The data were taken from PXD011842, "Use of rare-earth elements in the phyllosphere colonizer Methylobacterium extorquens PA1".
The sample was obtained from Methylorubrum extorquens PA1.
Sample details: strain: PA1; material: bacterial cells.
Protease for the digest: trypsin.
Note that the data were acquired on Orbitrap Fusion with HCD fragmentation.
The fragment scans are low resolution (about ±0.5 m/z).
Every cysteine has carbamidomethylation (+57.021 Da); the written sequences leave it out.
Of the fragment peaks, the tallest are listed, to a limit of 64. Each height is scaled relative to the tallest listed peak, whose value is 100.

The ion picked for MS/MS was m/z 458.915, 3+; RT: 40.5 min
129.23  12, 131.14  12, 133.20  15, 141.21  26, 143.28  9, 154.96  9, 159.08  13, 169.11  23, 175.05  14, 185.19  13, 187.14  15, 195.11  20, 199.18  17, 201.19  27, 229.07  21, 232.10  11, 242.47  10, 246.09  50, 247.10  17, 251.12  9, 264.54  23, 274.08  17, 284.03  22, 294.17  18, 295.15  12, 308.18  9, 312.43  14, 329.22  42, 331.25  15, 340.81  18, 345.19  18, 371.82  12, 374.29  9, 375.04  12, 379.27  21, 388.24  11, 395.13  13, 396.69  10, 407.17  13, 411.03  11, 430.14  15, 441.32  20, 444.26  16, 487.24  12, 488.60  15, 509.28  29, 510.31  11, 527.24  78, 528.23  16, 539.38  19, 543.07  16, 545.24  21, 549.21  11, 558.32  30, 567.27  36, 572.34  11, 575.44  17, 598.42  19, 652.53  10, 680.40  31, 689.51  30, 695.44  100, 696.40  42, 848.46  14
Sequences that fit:
1. CLVGHLPAPTPGR [99%]
Mods: only the fixed ones
Formula: C60H99N19O16S
Backbone bonds with an ion: 8 of 12
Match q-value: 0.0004
Neutral mass: 1373.723 Da
Matched peaks:
129.23  12 unassigned, 131.14  12 unassigned, 133.20  15 unassigned, 141.21  26 unassigned, 143.28  9 unassigned, 154.96  9 unassigned, 159.08  13 unassigned, 169.11  23 unassigned, 175.05  14 y1, 185.19  13 unassigned, 187.14  15 unassigned, 195.11  20 unassigned, 199.18  17 unassigned, 201.19  27 unassigned, 229.07  21 unassigned, 232.10  11 y2, 242.47  10 unassigned, 246.09  50 a2, 247.10  17 unassigned, 251.12  9 unassigned, 264.54  23 unassigned, 274.08  17 b2, 284.03  22 unassigned, 294.17  18 unassigned, 295.15  12 unassigned, 308.18  9 unassigned, 312.43  14 unassigned, 329.22  42 y3, 331.25  15 unassigned, 340.81  18 b6^2, 345.19  18 a3, 371.82  12 unassigned, 374.29  9 unassigned, 375.04  12 unassigned, 379.27  21 unassigned, 388.24  11 unassigned, 395.13  13 unassigned, 396.69  10 unassigned, 407.17  13 unassigned, 411.03  11 unassigned, 430.14  15 y4 or b4, 441.32  20 unassigned, 444.26  16 unassigned, 487.24  12 unassigned, 488.60  15 unassigned, 509.28  29 y5-H2O, 510.31  11 unassigned, 527.24  78 y5, 528.23  16 y5+i, 539.38  19 unassigned, 543.07  16 unassigned, 545.24  21 unassigned, 549.21  11 unassigned, 558.32  30 unassigned, 567.27  36 b5, 572.34  11 b11^2, 575.44  17 unassigned, 598.42  19 y6, 652.53  10 unassigned, 680.40  31 b6, 689.51  30 unassigned, 695.44  100 y7, 696.40  42 y7+i, 848.46  14 b8